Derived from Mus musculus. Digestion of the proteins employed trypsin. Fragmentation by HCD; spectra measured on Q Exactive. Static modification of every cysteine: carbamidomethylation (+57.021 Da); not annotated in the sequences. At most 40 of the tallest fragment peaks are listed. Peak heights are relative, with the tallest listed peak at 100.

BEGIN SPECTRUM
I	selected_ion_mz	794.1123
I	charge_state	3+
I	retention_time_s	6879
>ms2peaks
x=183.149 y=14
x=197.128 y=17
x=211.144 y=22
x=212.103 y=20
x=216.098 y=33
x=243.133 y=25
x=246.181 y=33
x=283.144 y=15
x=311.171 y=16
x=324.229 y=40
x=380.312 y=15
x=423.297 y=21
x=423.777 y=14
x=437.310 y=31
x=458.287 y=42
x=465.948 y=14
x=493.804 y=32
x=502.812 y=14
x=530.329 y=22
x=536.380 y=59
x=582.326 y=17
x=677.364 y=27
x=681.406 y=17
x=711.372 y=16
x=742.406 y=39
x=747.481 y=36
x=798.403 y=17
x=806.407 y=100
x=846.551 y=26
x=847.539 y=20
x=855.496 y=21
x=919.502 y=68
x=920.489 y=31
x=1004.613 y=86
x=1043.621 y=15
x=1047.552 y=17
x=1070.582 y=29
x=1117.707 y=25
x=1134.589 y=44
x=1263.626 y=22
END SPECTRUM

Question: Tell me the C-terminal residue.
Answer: K = lysine.

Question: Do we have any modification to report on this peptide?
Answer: Yes, the following: oxidation on M17.

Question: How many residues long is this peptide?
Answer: Residue count: 22.

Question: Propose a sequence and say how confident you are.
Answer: {"VPLLLPNVSALESQIEM[+15.9949]GNIVK": 0.98}

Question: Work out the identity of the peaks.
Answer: 183.149 [int PL-CO], 197.128 [b2], 211.144 [int PL], 212.103 [int PN], 216.098 [int SQ], 243.133 [int LE], 246.181 [y2], 311.171 [int PNV], 324.229 [int PLL], 423.297 [b4], 437.310 [int PLLL], 530.329 [y5], 536.380 [b5], 582.326 [int PNVSAL], 677.364 [y6], 742.406 [y7-CH4SO], 747.481 [b7], 806.407 [y7], 846.551 [b8], 855.496 [y8-CH4SO], 919.502 [y8], 1004.613 [b10], 1047.552 [y9], 1070.582 [y10-CH4SO], 1117.707 [b11], 1134.589 [y10], 1263.626 [y11]